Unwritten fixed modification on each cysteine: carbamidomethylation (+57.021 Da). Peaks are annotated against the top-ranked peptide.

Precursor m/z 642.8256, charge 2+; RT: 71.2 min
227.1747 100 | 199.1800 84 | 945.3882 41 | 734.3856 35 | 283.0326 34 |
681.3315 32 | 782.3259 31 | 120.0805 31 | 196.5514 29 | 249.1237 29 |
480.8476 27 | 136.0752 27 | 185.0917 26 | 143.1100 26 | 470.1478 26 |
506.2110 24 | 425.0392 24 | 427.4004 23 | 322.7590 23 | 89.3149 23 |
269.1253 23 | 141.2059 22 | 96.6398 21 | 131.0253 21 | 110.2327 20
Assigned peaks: 782.3259 y6, 945.3882 y7 +Y, 227.1747 b2 +IL, 199.1800 a2, 136.0752 Imm-Y
Assignment: ILLYTNTCMR (fairly confident)
Formula: C55H93N15O16S2
Calculated mass: 1283.6366 Da
Explained intensity: 35%
Bond coverage: 3 of 9
Source protein: Reticulon (RTN1, A0A671WDV1)
Position in protein: 638-647
Species: Sparus aurata
Stretches of unproven order: T5-R10

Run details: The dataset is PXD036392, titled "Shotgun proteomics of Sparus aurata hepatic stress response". The sample was prepared from Sparus aurata. The proteins were cleaved with trypsin. For these measurements the instrument was Q Exactive.